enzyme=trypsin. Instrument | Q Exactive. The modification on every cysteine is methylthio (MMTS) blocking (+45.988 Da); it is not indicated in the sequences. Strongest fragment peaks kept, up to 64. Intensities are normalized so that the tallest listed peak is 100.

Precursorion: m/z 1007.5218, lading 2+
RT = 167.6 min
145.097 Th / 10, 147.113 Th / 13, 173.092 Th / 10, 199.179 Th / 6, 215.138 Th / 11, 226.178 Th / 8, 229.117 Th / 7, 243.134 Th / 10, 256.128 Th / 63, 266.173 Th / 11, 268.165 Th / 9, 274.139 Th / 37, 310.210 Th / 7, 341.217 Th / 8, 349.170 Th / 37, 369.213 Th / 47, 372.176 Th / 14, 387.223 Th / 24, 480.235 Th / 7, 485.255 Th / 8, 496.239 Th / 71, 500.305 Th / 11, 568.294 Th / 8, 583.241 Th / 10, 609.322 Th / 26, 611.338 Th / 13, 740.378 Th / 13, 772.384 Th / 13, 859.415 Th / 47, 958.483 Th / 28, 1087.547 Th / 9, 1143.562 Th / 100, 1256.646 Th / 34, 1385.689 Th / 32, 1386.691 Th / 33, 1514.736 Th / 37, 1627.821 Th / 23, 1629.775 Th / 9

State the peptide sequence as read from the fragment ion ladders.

Precursor m/z 1007.5218, charge 2+, neutral mass 2013.029 Da.

y ladder, read from the C-terminal end, beginning with water plus a proton (19.018):
y1 147.113: +128.095 = K
y3 349.170: +202.057 = a gap that could be D + S
y4 496.239: +147.069 = F
y5 609.322: +113.083 = L/I
y6 772.384: +163.062 = Y
y7 859.415: +87.031 = S
y8 958.483: +99.068 = V
y10 1143.562: +185.079 = a gap that could be A + N, or G + Q
y11 1256.646: +113.084 = L/I
y12 1385.689: +129.043 = E
y13 1514.736: +129.047 = E
y14 1627.821: +113.085 = L/I
Gap between the last y ion and the whole peptide (MH+): 386.22 = unidentified residues

b ions in order from the N-terminus, measured from a proton (1.007):
b2 173.092: +172.085 = a gap that could be A + T
b3 274.139: +101.047 = T
b4 387.223: +113.084 = L/I
b5 500.305: +113.082 = L/I

These steps get as far as <172.085>TLLEEL<185.079>VSYLF<202.057>K, leaving the gaps open. Each L may be isoleucine.

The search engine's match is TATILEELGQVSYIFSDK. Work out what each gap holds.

- TA: calculated 172.085, observed 172.085
- GQ: calculated 185.080, observed 185.079
- SD: calculated 202.059, observed 202.057
The peptide's calculated mass is 2013.031 Da.

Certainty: 0.99
Assigned peaks: 147.113 is y1; 349.170 is y3; 496.239 is y4; 609.322 is y5; 772.384 is y6; 859.415 is y7; 958.483 is y8; 1143.562 is y10; 1256.646 is y11; 1385.689 is y12; 1514.736 is y13; 1627.821 is y14; 173.092 is b2; 274.139 is b3; 387.223 is b4; 500.305 is b5; 256.128 is b3-H2O; 369.213 is b4-H2O; 611.338 is b6-H2O; 740.378 is b7-H2O; 145.097 is a2; 215.138 is int TI; 243.134 is int LE; 372.176 is int LEE; 485.255 is int ILEE; 1386.691 is y12 M+1